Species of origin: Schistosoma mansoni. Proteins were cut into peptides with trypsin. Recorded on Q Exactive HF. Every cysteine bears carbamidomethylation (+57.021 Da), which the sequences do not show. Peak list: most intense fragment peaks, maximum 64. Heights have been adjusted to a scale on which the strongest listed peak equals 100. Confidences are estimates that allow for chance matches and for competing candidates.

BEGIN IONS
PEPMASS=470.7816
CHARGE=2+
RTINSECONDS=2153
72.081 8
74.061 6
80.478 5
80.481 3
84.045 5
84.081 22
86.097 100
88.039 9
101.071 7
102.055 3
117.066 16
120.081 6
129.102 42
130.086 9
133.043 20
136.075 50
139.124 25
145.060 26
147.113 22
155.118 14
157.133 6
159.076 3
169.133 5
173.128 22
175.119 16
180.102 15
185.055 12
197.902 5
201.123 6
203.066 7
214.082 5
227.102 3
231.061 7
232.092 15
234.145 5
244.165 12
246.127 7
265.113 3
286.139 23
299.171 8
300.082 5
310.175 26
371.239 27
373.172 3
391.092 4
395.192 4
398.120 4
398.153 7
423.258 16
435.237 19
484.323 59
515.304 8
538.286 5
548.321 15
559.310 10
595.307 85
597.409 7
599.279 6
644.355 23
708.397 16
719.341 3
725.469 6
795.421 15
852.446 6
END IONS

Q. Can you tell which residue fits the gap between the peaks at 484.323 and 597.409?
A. A gap of 113.086 fits leucine or isoleucine (L/I), residue mass 113.084.

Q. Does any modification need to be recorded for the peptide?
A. No, there is none to report.

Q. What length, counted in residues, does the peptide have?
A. Residue count: 8.

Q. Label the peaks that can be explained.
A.
175.119 y1 +R
484.323 y4 +PIV
597.409 y5 +I
725.469 y6 +Q
74.061 a1
72.081 imm(V)
84.045 imm(Q-NH3)
86.097 imm(L/I)
101.071 imm(Q)

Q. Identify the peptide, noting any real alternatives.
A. TNQIPIVR
Confidence: high
Probably mixed in: SGSIGDIYK/2 at m/z 470.24, with b2 145.060, y1 147.113, b3 232.092, y2 310.175, y3 423.258, y4 538.286, y5 595.307, y6 708.397, y7 795.421, y8 852.446